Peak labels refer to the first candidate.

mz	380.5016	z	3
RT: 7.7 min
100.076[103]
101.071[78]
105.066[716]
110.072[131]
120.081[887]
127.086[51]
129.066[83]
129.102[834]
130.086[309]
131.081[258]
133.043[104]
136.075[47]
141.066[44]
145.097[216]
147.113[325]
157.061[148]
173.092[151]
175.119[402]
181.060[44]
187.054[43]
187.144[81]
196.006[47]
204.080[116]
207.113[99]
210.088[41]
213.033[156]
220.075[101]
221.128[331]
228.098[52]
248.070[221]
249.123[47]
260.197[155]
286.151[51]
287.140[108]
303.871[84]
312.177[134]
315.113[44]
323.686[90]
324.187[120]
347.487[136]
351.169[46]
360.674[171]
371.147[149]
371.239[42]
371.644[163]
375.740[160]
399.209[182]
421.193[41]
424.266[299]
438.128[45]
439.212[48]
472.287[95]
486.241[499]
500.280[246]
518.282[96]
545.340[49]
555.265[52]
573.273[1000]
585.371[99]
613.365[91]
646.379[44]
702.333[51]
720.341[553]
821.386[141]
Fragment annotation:
* 573.273 = y_5
* 120.081 = Imm-F
* 720.341 = y_6
* 486.241 = y_4
* 175.119 = y_1
* 221.128 = internal TF-CO
* 248.070 = b_2
* 145.097 = internal AT-CO
* 399.209 = y_3
* 360.674 = y_6 2+
* 173.092 = internal AT
* 821.386 = y_7
* 312.177 = y_2
* 110.072 = Imm-H
* 287.140 = y_5 2+
* 133.043 = Imm-C(cam)
* 220.075 = a_2
* 555.265 = y_5-H2O
* 702.333 = y_6-H2O
* 249.123 = internal TF
Potential peptides:
  SC[+57.0215]ATFSSSHR (prob. 99%)
Modified residues: carbamidomethylation on C2
Monoisotopic mass: 1138.4826 Da
Precursor mass error: +0.4 ppm
Matched intensity: 47%
Backbone bonds with an ion: 8 of 9
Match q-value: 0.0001
Source protein: Protein transport protein Sec31A (SEC31A, O94979)
Residues: 59-68
Taxon: Homo sapiens

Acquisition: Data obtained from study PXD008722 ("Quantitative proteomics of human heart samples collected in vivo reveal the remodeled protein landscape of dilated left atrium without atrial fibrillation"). The sample was obtained from Homo sapiens. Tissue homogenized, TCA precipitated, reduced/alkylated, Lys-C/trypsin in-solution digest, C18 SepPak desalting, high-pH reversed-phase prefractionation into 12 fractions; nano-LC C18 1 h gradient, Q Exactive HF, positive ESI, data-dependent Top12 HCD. Protease used: trypsin. Dissociation method: HCD.